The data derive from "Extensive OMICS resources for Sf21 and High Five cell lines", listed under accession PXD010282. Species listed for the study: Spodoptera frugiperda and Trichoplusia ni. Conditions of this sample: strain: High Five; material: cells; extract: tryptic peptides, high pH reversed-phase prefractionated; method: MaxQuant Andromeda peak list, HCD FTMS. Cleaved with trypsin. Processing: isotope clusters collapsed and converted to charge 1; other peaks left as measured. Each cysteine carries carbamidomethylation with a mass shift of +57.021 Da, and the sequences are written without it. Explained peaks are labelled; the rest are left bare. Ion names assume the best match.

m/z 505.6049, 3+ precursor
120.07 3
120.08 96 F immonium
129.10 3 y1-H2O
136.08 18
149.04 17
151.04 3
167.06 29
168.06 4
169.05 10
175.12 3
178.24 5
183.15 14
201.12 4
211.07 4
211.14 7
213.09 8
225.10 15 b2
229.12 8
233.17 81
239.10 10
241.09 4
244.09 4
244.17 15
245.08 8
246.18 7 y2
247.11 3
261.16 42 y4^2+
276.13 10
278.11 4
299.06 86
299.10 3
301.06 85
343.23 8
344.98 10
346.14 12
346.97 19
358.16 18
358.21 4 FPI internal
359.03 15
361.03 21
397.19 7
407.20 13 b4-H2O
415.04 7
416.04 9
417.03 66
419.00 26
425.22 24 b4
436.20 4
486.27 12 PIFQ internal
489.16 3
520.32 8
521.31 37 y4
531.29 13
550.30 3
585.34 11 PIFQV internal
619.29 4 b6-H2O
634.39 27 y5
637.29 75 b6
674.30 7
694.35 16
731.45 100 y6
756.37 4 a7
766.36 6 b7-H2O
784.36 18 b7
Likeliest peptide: HSLSPDFPIFQVK
Est. probability: 99%
Next best: none found
PTMs: none | Calculated mass: 1513.7929 Da | Explained intensity: 41% | Backbone bonds with an ion: 7 of 12 | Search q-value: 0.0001 | Organism: Trichoplusia ni